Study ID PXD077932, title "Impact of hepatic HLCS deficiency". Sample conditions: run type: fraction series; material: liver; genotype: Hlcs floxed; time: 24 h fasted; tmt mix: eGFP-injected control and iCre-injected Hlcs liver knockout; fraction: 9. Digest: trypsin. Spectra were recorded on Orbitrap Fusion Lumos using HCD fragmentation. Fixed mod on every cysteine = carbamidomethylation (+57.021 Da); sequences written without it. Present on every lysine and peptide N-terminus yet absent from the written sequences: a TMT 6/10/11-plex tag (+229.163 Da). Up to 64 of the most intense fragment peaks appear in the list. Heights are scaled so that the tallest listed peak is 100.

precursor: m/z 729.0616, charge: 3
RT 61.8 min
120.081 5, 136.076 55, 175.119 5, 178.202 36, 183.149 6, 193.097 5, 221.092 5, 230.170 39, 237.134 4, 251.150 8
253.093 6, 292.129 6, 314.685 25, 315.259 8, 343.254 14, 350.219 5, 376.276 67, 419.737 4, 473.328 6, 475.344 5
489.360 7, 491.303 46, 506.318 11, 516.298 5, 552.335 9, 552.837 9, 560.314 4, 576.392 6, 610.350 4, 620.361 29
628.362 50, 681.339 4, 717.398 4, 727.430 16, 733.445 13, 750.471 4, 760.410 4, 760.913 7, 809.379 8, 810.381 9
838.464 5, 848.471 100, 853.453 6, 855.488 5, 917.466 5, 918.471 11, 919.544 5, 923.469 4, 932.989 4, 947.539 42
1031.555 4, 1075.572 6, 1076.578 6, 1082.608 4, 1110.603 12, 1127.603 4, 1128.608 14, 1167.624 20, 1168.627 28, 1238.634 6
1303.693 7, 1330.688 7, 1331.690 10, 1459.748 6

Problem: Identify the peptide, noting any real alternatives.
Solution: {"LYNLDVYGYQVHDK": "near certain"}

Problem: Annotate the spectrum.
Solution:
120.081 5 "none", 136.076 55 "immonium Y", 175.119 5 "none", 178.202 36 "none", 183.149 6 "none", 193.097 5 "int(YG-CO)", 221.092 5 "int(YG)", 230.170 39 "cleaved tag", 237.134 4 "int(VH)", 251.150 8 "none"
253.093 6 "int(HD)", 292.129 6 "int(YQ)", 314.685 25 "y3²⁺", 315.259 8 "a1", 343.254 14 "b1", 350.219 5 "none", 376.276 67 "y1", 419.737 4 "y5-NH3²⁺", 473.328 6 "none", 475.344 5 "none"
489.360 7 "none", 491.303 46 "y2", 506.318 11 "b2", 516.298 5 "none", 552.335 9 "none", 552.837 9 "none", 560.314 4 "none", 576.392 6 "none", 610.350 4 "y3-H2O", 620.361 29 "b3"
628.362 50 "y3", 681.339 4 "none", 717.398 4 "none", 727.430 16 "y4", 733.445 13 "b4", 750.471 4 "none", 760.410 4 "none", 760.913 7 "none", 809.379 8 "none", 810.381 9 "none"
838.464 5 "y5-NH3", 848.471 100 "b5", 853.453 6 "none", 855.488 5 "y5", 917.466 5 "none", 918.471 11 "none", 919.544 5 "a6", 923.469 4 "none", 932.989 4 "none", 947.539 42 "b6"
1031.555 4 "none", 1075.572 6 "y7", 1076.578 6 "y7 isotope", 1082.608 4 "a7", 1110.603 12 "b7", 1127.603 4 "none", 1128.608 14 "none", 1167.624 20 "b8", 1168.627 28 "b8 isotope", 1238.634 6 "y8"
1303.693 7 "none", 1330.688 7 "b9", 1331.690 10 "b9 isotope", 1459.748 6 "none"

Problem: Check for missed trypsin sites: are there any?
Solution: No site was missed.

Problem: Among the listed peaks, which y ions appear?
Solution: y1, y2, y3, y4, y5, y7 and y8.

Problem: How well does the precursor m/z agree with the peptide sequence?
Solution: The error is +0.4 ppm, given a calculated m/z of 729.0613.

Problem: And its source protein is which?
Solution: Neutral alpha-glucosidase C (Ganc, Q8BVW0), residues 232 to 245.